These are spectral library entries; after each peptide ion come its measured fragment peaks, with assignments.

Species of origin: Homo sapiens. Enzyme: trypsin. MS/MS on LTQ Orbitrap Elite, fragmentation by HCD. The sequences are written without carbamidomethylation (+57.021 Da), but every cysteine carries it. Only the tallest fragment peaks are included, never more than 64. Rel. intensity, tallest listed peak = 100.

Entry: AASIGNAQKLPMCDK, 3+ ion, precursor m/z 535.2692
peak 129.102 I=19.0 y1-H2O
peak 130.086 I=4.7 y1-NH3
peak 143.081 I=46.6 b2
peak 147.112 I=8.9 y1
peak 155.117 I=6.5
peak 159.077 I=3.3 internal AS
peak 172.071 I=11.0 internal GN
peak 173.128 I=53.3 internal SI-CO
peak 185.092 I=3.4
peak 200.103 I=3.1 internal AQ
peak 201.124 I=8.7 internal SI
peak 212.102 I=6.8 b3-H2O
peak 230.114 I=10.5 b3
peak 239.150 I=3.3
peak 240.134 I=7.0 internal SIG-H2O
peak 243.108 I=9.7 internal GNA
peak 258.144 I=3.5 internal SIG
peak 260.135 I=3.9
peak 262.140 I=9.0 y2
peak 276.064 I=2.5 internal CD
peak 285.155 I=2.9 internal IGN
peak 297.191 I=4.3
peak 311.170 I=2.5
peak 328.197 I=3.3 internal AQK
peak 354.140 I=3.9
peak 371.166 I=4.6 internal GNAQ
peak 389.129 I=4.6 internal PMC
peak 405.142 I=2.6 y3-NH3
peak 422.170 I=21.6 y3
peak 425.216 I=2.9
peak 426.199 I=3.4
peak 443.220 I=3.8
peak 482.235 I=3.7
peak 504.159 I=7.6 internal PMCD
peak 545.768 I=4.9 y9++
peak 553.203 I=10.0 y4
peak 594.332 I=2.9
peak 595.321 I=5.1
peak 602.794 I=5.2 y10++
peak 612.345 I=13.0
peak 622.792 I=6.1 y11-NH3++
peak 631.305 I=32.2 y11++
peak 633.259 I=2.5
peak 650.263 I=100.0 y5
peak 650.403 I=2.8
peak 652.258 I=10.5
peak 687.844 I=7.4 y12++
peak 722.848 I=2.6 y13-NH3++
peak 725.428 I=3.6
peak 731.362 I=18.6 y13++
peak 736.352 I=3.4
peak 745.338 I=3.7 y6-H2O
peak 763.347 I=30.8 y6
peak 766.876 I=3.4 y14++
peak 767.387 I=2.6
peak 794.450 I=3.4
peak 812.455 I=9.5
peak 891.445 I=17.4 y7
peak 1001.490 I=2.8 y8-H2O
peak 1002.481 I=6.3 y8-NH3
peak 1019.496 I=7.7 y8
peak 1090.536 I=5.6 y9
peak 1244.575 I=2.8 y11-NH3
peak 1261.607 I=9.0 y11
Estimated confidence: 0.99

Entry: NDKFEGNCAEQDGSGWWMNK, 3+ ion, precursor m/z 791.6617
peak 120.081 I=26.1 imm. F
peak 129.066 I=11.1
peak 129.102 I=100.0 y1-H2O
peak 130.065 I=27.9
peak 130.086 I=15.2 y1-NH3
peak 133.043 I=54.3 imm. C(cam)
peak 147.112 I=27.5 y1
peak 159.091 I=89.4 imm. W
peak 172.072 I=12.1 internal GN
peak 201.087 I=12.4 internal AE
peak 204.082 I=8.8
peak 226.118 I=18.7
peak 230.077 I=20.7 b2
peak 240.097 I=14.1
peak 244.093 I=11.2 internal QD
peak 244.129 I=15.8 y2-NH3
peak 261.156 I=82.2 y2
peak 358.171 I=11.8 b3
peak 361.116 I=14.9 internal CAE
peak 375.166 I=8.7 y3-NH3
peak 392.196 I=62.2 y3
peak 403.175 I=12.7 b7++
peak 411.690 I=22.4
peak 429.174 I=16.2
peak 437.687 I=44.6
peak 450.694 I=10.6
peak 469.198 I=15.2
peak 475.184 I=8.9
peak 483.191 I=21.5 b8++
peak 487.221 I=12.3 b4-H2O
peak 505.239 I=26.4 b4
peak 561.243 I=10.9 y4-NH3
peak 578.276 I=85.1 y4
peak 580.272 I=8.9
peak 586.224 I=10.2
peak 596.241 I=11.2 y10-NH3++
peak 614.224 I=10.8
peak 617.263 I=10.2 b5-NH3
peak 634.285 I=37.0 b5
peak 689.261 I=8.9
peak 691.296 I=14.7 b6
peak 764.354 I=18.2 y5
peak 788.320 I=16.6 b7-NH3
peak 800.294 I=8.8
peak 805.345 I=25.5 b7
peak 806.334 I=17.7
peak 821.375 I=43.8 y6
peak 874.363 I=11.2
peak 875.376 I=11.5
peak 908.410 I=16.3 y7
peak 947.378 I=8.7 b8-H2O
peak 948.380 I=9.0 b8-H2O isotope
peak 965.421 I=71.1 y8
peak 1036.417 I=11.4 b9
peak 1080.456 I=58.3 y9
peak 1165.460 I=12.5 b10
peak 1166.459 I=14.6 b10 isotope
peak 1176.527 I=18.9
peak 1191.490 I=37.8 y10-NH3
peak 1208.507 I=26.6 y10
peak 1209.526 I=17.5
peak 1302.514 I=9.8
peak 1337.546 I=17.4 y11
peak 1338.567 I=15.2
Estimated confidence: 0.99

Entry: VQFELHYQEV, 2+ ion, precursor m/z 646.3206
peak 120.080 I=60.9 imm. F
peak 130.065 I=25.0
peak 132.081 I=8.3
peak 136.076 I=23.6 imm. Y
peak 157.097 I=25.0
peak 159.091 I=57.2
peak 175.119 I=7.5
peak 181.097 I=7.8
peak 183.113 I=21.6
peak 194.081 I=24.9
peak 200.139 I=10.9 a2
peak 205.100 I=11.0
peak 211.108 I=62.6 b2-NH3
peak 217.137 I=7.7
peak 223.155 I=8.0
peak 228.134 I=100.0 b2
peak 229.117 I=34.7 y2-H2O
peak 248.141 I=7.4
peak 251.151 I=19.8
peak 259.107 I=9.2
peak 272.171 I=33.4
peak 273.135 I=10.6
peak 277.117 I=9.2
peak 292.128 I=21.8
peak 301.129 I=24.1
peak 357.174 I=10.8 y3-H2O
peak 380.191 I=18.1 internal ELH
peak 400.266 I=84.4
peak 411.174 I=9.0
peak 414.210 I=13.1 internal LHY
peak 421.170 I=9.5 internal YQE
peak 429.186 I=11.0 internal HYQ
peak 464.719 I=9.1
peak 499.265 I=40.3
peak 500.257 I=9.5
peak 527.259 I=52.3 internal FELH
peak 529.241 I=10.1
peak 542.274 I=8.1 internal LHYQ
peak 543.258 I=9.3 internal ELHY
peak 558.226 I=15.8 internal HYQE
peak 610.294 I=12.1
peak 638.299 I=22.6
peak 662.327 I=25.3
peak 671.319 I=17.8
peak 675.311 I=44.3 y5
peak 690.322 I=48.6
peak 691.334 I=12.8
peak 703.366 I=9.2
peak 704.374 I=9.9
peak 707.349 I=11.0
peak 754.382 I=13.5 b6
peak 788.392 I=17.4 y6
peak 800.361 I=11.8
peak 801.356 I=16.7
peak 818.380 I=47.1
peak 917.439 I=16.6 b7
peak 919.427 I=7.9
peak 929.412 I=22.6
peak 946.452 I=7.5
peak 947.428 I=33.3
peak 1046.490 I=17.7 y8-H2O
peak 1058.456 I=12.4
peak 1064.504 I=56.9 y8
peak 1175.540 I=18.3 y9-NH3
Estimated confidence: 0.99